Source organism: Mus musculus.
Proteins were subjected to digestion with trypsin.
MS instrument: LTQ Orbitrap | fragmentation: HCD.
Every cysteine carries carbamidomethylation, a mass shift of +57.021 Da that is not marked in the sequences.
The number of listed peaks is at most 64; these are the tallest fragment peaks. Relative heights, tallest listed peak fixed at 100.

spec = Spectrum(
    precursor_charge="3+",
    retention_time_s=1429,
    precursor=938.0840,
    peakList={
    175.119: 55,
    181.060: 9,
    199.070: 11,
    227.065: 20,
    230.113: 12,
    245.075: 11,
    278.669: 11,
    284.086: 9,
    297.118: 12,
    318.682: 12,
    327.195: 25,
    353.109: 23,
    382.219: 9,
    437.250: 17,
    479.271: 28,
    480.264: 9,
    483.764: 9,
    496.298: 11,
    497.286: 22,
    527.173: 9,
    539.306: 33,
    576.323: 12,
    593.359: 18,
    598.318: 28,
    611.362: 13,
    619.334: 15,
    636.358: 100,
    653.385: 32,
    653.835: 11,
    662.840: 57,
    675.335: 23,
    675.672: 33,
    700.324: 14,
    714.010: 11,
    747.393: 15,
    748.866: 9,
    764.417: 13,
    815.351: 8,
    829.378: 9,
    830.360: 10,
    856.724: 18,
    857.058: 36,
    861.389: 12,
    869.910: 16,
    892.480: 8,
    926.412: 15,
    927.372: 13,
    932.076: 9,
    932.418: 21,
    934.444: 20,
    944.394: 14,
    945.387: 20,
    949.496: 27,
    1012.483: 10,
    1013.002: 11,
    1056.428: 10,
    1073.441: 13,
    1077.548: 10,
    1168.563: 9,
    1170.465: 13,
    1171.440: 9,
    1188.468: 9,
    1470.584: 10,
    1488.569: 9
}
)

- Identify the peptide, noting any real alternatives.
  EDGNEEDK(me2)ENQGDETQGQQPPQRR [0.90]

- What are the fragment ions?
  - 175.119: y1
- 227.065: b2-H2O
- 230.113: int TQ
- 245.075: b2
- 278.669: y4++
- 284.086: b3-H2O
- 318.682: y5-NH3++
- 327.195: y5++
- 382.219: int PQR
- 479.271: int PPQR
- 483.764: y8++
- 527.173: b5-H2O
- 539.306: y4-NH3
- 598.318: y10++
- 636.358: y5-NH3
- 653.385: y5
- 653.835: y11-H2O++
- 662.840: y11++
- 748.866: y13++
- 764.417: y6-NH3
- 856.724: y22+++
- 857.058: y22+++ iso1
- 861.389: y15-NH3++
- 869.910: y15++
- 892.480: y7-NH3
- 927.372: b8-H2O
- 932.076: precursor-H2O+++
- 932.418: precursor-NH3+++
- 934.444: y16++
- 945.387: b8
- 949.496: y8-NH3
- 1012.483: y17++
- 1077.548: y9-NH3
- 1170.465: b10-H2O
- 1171.440: b10-NH3
- 1188.468: b10
- 1488.569: b13